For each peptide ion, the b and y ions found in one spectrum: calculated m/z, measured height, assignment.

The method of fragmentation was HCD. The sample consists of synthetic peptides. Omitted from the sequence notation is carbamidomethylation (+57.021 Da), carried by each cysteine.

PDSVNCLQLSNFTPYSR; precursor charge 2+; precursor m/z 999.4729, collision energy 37
175.12 270 y1
213.09 719 b2
262.15 117 y2
300.12 885 b3
399.19 122 b4
425.21 75 y3
513.23 240 b5
522.27 999 y4
623.31 255 y5
673.26 61 b6
770.38 183 y6
786.35 30 b7
884.43 218 y7
914.40 16 b8
971.46 595 y8
1084.54 467 y9
1212.60 420 y10
1325.68 216 y11
1485.72 158 y12
1599.76 220 y13
1698.83 17 y14

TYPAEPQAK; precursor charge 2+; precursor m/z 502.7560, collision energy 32
147.11 105 y1
218.15 29 y2
265.12 104 b2
370.70 999 y7^2
443.26 292 y4
452.23 29 y8^2
572.30 88 y5
643.34 164 y6
740.39 590 y7

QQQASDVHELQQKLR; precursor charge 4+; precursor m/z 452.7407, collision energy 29
175.12 200 y1
257.12 107 b2
288.20 380 y2
336.71 26 y5^2
351.21 611 y8^3
384.23 853 y9^3
393.25 113 y6^2
416.30 294 y3
422.57 106 y10^3
451.58 710 y11^3
457.77 292 y7^2
475.26 460 y12^3
526.30 999 y8^2
544.36 258 y4
568.77 32 b10^2
575.84 318 y9^2
633.35 211 y10^2
672.42 155 y5
676.87 369 y11^2
712.39 93 y12^2
785.50 190 y6
914.54 165 y7

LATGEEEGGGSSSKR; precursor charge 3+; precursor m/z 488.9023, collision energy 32
175.12 281 y1
185.13 465 b2
239.14 13 y4^2
282.66 29 y5^2
286.18 24 b3
303.21 23 y2
311.17 70 y6^2
339.68 88 y7^2
368.19 240 y8^2
390.25 72 y3
432.71 178 y9^2
477.28 168 y4
497.23 273 y10^2
561.75 180 y11^2
564.31 99 y5
590.27 605 y12^2
621.33 163 y6
640.79 999 y13^2
645.79 142 b14^2
676.31 441 y14^2
678.35 265 y7
735.37 799 y8
864.42 425 y9
993.46 241 y10
1179.52 24 y12

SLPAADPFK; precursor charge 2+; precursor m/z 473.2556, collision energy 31
147.11 152 y1
201.12 156 b2
294.18 57 y2
373.20 999 y7^2
391.23 774 y3
506.26 39 y4
577.30 177 y5
648.34 297 y6
745.39 620 y7

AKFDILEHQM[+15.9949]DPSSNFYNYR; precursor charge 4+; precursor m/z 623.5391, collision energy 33
175.12 302 y1
200.14 312 b2
308.15 28 y4^2
338.18 244 y2
347.21 102 b3
381.68 21 y5^2
448.88 12 b11^3
452.23 959 y3
462.23 119 b4
477.76 12 b8^2
541.79 70 b9^2
575.32 92 b5
615.29 999 y4
672.82 320 b11^2
688.40 32 b6
721.34 19 b12^2
762.36 286 y5
764.86 34 b13^2
817.45 31 b7
865.40 28 b15^2
876.40 97 y6
954.50 35 b8
963.43 63 y7
1146.50 56 y18^2
1147.52 23 y9

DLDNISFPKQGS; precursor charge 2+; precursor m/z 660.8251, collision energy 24
106.05 15 y1
163.07 51 y2
229.12 155 b2
291.13 55 y3
344.15 121 b3
419.22 72 y4
432.23 5 y8^2
458.19 377 b4
489.26 7 y9^2
516.28 999 y5
546.77 36 y10^2
571.27 437 b5
579.79 20 b10^2
603.31 6 y11^2
608.30 34 b11^2
658.30 80 b6
663.35 282 y6
750.38 968 y7
805.37 85 b7
863.46 116 y8
902.43 9 b8
977.51 90 y9
1030.52 9 b9
1092.53 98 y10
1158.58 31 b10
1215.60 6 b11

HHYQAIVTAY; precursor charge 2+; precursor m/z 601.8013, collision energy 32
182.08 813 y1
253.12 446 y2
275.13 480 b2
319.15 607 b5^2
354.17 85 y3
375.69 343 b6^2
425.22 91 b7^2
438.19 122 b3
453.23 37 y4
475.75 116 b8^2
511.26 9 b9^2
566.25 175 b4
637.28 999 b5
750.37 710 b6
849.44 206 b7
950.48 39 b8
1021.52 23 b9

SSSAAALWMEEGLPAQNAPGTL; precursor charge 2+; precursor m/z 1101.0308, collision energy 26
233.15 59 y2
387.22 999 y4
404.18 25 b5
458.26 112 y5
475.21 103 b6
572.30 30 y6
588.30 122 b7
700.36 33 y7
774.38 138 b8
868.45 673 y9
905.42 55 b9
1034.46 76 b10
1038.56 81 y11
1163.50 51 b11
1220.53 91 b12
1296.64 41 y13
1333.61 129 b13
1427.68 42 y14
1613.76 30 y15
1814.84 58 b18

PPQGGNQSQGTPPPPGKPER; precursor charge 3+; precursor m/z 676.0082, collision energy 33
175.12 33 y1
195.11 63 b2
323.17 36 b3
342.20 70 y6^2
380.19 8 b4
390.72 362 y7^2
401.21 33 y3
437.21 17 b5
439.25 376 y8^2
487.77 999 y9^2
538.30 9 y10^2
551.26 54 b6
586.33 15 y5
679.32 116 b7
683.38 131 y6
766.35 91 b8
780.44 341 y7
877.49 399 y8
894.41 63 b9
951.43 54 b10
974.54 505 y9
1052.48 216 b11
1075.59 16 y10
1132.61 33 y11

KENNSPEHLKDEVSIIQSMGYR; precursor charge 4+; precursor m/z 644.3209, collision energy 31
175.12 504 y1
258.14 155 b2
287.14 69 b5^2
338.18 48 y2
372.19 46 b3
395.20 370 y3
468.71 46 b8^2
525.25 66 b9^2
526.24 276 y4
573.26 55 b5
589.30 56 b10^2
613.28 999 y5
646.82 66 b11^2
711.34 114 b12^2
741.33 955 y6
746.37 68 b20^3
760.87 131 b13^2
799.36 56 b7
804.39 439 b14^2
854.42 382 y7
860.93 246 b15^2
917.47 83 b16^2
967.50 45 y8
1001.51 48 y17^2
1049.50 97 b9

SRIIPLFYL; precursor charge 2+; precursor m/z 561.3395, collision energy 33
132.10 70 y1
244.14 18 b2
284.18 80 b5^2
295.17 324 y2
340.73 10 b6^2
357.22 22 b3
414.26 33 b7^2
442.23 13 y3
470.31 156 b4
495.79 6 b8^2
567.36 10 b5
680.45 501 b6
827.51 999 b7
990.58 118 b8

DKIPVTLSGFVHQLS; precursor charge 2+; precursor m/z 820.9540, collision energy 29
106.05 39 y1
110.07 27 imm H
219.13 24 y2
244.13 802 b2
347.19 38 y3
357.21 999 b3
454.27 15 b4
484.25 179 y4
553.33 59 b5
583.32 51 y5
642.85 137 y12^2
654.38 36 b6
699.39 63 y13^2
711.89 103 b13^2
763.44 22 y14^2
767.47 45 b7
768.43 100 b14^2
787.41 65 y7
874.44 144 y8
987.53 59 y9
1088.57 137 y10
1157.66 29 b11
1187.64 35 y11
1284.69 725 y12
1294.72 27 b12
1397.78 29 y13

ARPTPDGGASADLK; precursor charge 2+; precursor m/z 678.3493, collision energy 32
147.11 383 y1
228.15 128 b2
260.20 534 y2
375.22 57 y3
376.69 17 b8^2
412.21 47 b9^2
426.25 58 b4
455.72 42 b10^2
465.73 20 y10^2
533.29 21 y5
548.75 88 b12^2
638.33 225 b6
718.37 109 y8
752.37 46 b8
823.41 96 b9
910.44 54 b10
930.45 69 y10
981.47 76 b11
1096.50 999 b12
1128.55 112 y12
1209.59 184 b13